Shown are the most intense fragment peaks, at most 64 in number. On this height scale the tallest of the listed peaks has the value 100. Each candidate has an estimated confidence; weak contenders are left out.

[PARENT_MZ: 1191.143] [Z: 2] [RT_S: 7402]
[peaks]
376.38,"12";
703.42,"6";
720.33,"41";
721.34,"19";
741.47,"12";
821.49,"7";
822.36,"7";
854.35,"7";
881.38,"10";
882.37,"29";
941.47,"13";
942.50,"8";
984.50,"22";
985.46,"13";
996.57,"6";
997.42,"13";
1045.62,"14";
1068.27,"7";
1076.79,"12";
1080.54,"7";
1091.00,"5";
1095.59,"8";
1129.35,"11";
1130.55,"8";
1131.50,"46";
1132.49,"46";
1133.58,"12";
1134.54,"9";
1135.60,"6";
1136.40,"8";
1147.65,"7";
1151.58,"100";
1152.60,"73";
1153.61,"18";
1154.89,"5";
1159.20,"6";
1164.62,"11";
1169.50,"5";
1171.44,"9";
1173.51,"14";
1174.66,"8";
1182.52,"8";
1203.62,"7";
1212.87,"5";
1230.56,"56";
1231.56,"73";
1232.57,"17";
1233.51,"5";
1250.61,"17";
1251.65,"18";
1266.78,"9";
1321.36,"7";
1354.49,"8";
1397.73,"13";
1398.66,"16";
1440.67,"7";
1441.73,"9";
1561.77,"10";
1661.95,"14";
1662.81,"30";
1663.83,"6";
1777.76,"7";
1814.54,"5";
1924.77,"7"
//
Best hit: (tmt)-EVFDTYFVPISISYDK(tmt)
Probability correct: 99%
PTMs: a TMT 6/10/11-plex tag on the N-terminus and a TMT 6/10/11-plex tag on K16
Formula: C108[13C]8H171N19[15N]2O32
Theoretical neutral mass: 2380.2608 Da
Explained intensity: 46%
From protein: Dihydroxyacetone phosphate acyltransferase (Gnpat, P98192)
Location: 270-285
Protein's organism: Mus musculus
Residues the ladder does not order: E1-D4, P9-I10, S13-D15
Assignments: 376.38 y1, 741.47 y4, 854.35 y5, 941.47 y6, 1151.58 y8, 1250.61 y9, 1397.73 y10, 1661.95 y12, 720.33 b4, 821.49 b5, 984.50 b6, 1131.50 b7, 1230.56 b8, 1440.67 b10, 721.34 b4 M+1, 942.50 y6 M+1, 985.46 b6 M+1, 1152.60 y8 M+1

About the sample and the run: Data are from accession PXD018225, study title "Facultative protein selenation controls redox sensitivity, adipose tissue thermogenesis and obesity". The sample comes from Mus musculus. The digesting enzyme was trypsin. Fragmentation: CID; instrument: LTQ Orbitrap Velos. Low-resolution MS/MS; allow 0.5 m/z on fragment masses.